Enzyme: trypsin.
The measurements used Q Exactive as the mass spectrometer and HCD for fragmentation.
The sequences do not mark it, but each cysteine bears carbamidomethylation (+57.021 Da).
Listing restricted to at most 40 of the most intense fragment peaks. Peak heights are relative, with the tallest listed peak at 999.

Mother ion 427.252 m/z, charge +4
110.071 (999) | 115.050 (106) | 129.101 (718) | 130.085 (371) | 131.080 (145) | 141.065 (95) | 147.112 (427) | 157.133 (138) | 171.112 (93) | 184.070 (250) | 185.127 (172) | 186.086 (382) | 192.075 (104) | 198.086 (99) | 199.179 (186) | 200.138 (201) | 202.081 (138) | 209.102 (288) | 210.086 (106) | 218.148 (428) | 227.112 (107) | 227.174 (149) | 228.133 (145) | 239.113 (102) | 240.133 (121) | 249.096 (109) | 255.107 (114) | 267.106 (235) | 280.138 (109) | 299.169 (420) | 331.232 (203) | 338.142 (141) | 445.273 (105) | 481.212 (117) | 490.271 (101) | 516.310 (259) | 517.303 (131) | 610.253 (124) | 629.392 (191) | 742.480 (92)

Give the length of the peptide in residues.
17 residues in total.

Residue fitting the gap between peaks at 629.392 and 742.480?
Here the gap is 113.088, a match for leucine or isoleucine (L/I) with its residue mass of 113.084.

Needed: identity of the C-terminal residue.
Lysine (K)

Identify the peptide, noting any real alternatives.
1. LGGSAAHEKLLLANLAK, very strong, 99%

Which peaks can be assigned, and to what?
* 147.112 = y1
* 218.148 = y2
* 331.232 = y3
* 445.273 = y4
* 516.310 = y5
* 629.392 = y6
* 742.480 = y7
* 171.112 = b2
* 228.133 = b3
* 129.101 = y1-H2O
* 130.085 = y1-NH3
* 200.138 = a3
* 115.050 = int GG
* 157.133 = int LA-CO
* 184.070 = int GGS-H2O
* 185.127 = int LA
* 186.086 = int AN
* 199.179 = int LL-CO
* 202.081 = int GGS
* 209.102 = int AH
* 227.174 = int LL
* 239.113 = int HE-CO
* 249.096 = int HE-H2O
* 267.106 = int HE
* 280.138 = int AAH
* 299.169 = int LAN
* 338.142 = int AHE
* 110.071 = imm. H

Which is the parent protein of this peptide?
Large ribosomal subunit protein bL17 (rplQ, O86775), residues 10 to 26.

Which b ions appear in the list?
b2 and b3.

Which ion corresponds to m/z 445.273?
m/z 445.273 is assigned as y4, that is, the last 4 residues (NLAK), charge 1+.